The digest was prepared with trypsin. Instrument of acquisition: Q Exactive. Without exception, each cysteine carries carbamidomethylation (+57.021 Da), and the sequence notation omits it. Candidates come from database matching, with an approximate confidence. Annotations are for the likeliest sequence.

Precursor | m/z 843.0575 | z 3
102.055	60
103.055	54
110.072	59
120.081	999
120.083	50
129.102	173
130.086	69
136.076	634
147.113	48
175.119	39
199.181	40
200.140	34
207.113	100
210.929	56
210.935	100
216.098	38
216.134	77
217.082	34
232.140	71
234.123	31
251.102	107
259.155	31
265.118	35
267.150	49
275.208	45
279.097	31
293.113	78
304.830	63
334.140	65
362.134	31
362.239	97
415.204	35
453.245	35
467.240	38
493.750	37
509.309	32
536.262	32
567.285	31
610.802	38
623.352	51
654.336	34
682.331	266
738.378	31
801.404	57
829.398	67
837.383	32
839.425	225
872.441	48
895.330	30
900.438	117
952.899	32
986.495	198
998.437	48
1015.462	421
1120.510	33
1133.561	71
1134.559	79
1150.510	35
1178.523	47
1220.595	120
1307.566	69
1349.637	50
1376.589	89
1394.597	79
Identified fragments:
  147.11 y1
  275.21 y2
  362.24 y3
  509.31 y4
  623.35 y5
  738.38 y6
  839.43 y7
  986.50 y8
  493.75 y8++
  1133.56 y9
  567.29 y9++
  1220.60 y10
  610.80 y10++
  1349.64 y11
  467.24 b3
  234.12 b3++
  682.33 b5
  829.40 b6
  415.20 b6++
  900.44 b7
  1015.46 b8
  1178.52 b9
  1307.57 b10
  1394.60 b11
  129.10 y1-H2O
  130.09 y1-NH3
  536.26 b4-H2O
  998.44 b8-NH3
  1376.59 b11-H2O
  654.34 a5
  801.40 a6
  872.44 a7
  837.38 precursor-NH3+++
  216.10 internal SQ
  216.13 internal SK
  217.08 internal ES
  251.10 internal YS
  265.12 internal YE-CO
  279.10 internal DY
  293.11 internal YE
  334.14 internal FAD
  102.06 imm E
  120.08 imm F
  136.08 imm Y
  1134.56 y9 M+1
Proposed peptide: RFYSQFADYESFFTDNFSKK (99%)
Modified residues: none | Elemental formula: C119H159N27O35 | Error: +0.6 ppm | Matched intensity: 84% | Bonds covered: 16 of 19 | Order taken from the database: R1-Y3, S4-Q5